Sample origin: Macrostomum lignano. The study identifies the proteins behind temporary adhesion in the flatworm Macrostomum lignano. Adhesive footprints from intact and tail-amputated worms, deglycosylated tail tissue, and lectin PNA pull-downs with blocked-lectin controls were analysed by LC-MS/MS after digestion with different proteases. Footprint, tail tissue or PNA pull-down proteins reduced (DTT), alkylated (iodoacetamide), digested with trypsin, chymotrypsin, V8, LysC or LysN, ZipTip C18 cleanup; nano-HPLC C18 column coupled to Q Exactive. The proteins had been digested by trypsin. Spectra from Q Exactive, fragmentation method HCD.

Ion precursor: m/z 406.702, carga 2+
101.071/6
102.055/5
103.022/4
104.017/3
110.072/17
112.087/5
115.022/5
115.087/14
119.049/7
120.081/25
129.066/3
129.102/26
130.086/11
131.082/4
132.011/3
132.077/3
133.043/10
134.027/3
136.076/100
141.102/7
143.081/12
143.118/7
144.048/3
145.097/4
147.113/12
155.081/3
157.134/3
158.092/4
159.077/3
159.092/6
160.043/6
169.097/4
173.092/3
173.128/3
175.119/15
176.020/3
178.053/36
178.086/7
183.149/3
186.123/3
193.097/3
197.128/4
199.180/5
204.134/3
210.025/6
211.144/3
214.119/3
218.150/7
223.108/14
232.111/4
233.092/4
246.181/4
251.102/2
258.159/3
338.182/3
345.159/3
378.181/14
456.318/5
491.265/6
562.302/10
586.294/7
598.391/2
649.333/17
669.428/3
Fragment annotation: 147.113 [y1], 218.150 [y2], 378.181 [y3], 491.265 [y4], 562.302 [y5], 649.333 [y6], 251.102 [b2], 129.102 [y1-H2O], 130.086 [y1-NH3], 233.092 [b2-H2O], 223.108 [a2], 345.159 [int. ALC[Carbamidomethyl]], 133.043 [imm. C(cam)], 136.076 [imm. Y]
Suggested sequence: YSALC[Carbamidomethyl]AK
Confidence: near certain
Next best: none in contention
Modifications: carbamidomethylation on C5
Molecular formula: C35H57N9O11S
Theoretical neutral mass: 811.3898 Da
Measured neutral mass: 811.389 Da
Order taken from the database: none